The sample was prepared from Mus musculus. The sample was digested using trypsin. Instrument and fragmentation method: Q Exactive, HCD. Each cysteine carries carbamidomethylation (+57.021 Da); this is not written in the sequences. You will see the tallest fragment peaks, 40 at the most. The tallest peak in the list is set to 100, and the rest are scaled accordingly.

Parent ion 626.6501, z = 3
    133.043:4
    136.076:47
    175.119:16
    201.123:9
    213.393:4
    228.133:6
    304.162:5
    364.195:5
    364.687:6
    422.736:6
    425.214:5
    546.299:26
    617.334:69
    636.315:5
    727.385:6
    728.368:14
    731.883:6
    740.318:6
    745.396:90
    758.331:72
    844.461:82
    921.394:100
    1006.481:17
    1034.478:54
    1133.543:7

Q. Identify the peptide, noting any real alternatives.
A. EREIDDYIVQAK(+114.04)ER - confident, 99%

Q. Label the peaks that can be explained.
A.
b7	921.39
y5	745.40
y6	844.46
b6	758.33
y4	617.33
b8	1034.48
immonium Y	136.08
y3	546.30
a8	1006.48
y1	175.12
y5-NH3	728.37
b9	1133.54
y5-H2O	727.39
internal VQ	228.13
y5-NH3^2	364.69
b6-H2O	740.32
y6^2	422.74
y5-H2O^2	364.20
y2	304.16

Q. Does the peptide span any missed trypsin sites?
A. The peptide has 1, after R2.

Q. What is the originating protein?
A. Receptor expression-enhancing protein 3 (Reep3, Q99KK1), residues 100 to 113.

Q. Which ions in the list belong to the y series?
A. y1, y2, y3, y4, y5 and y6.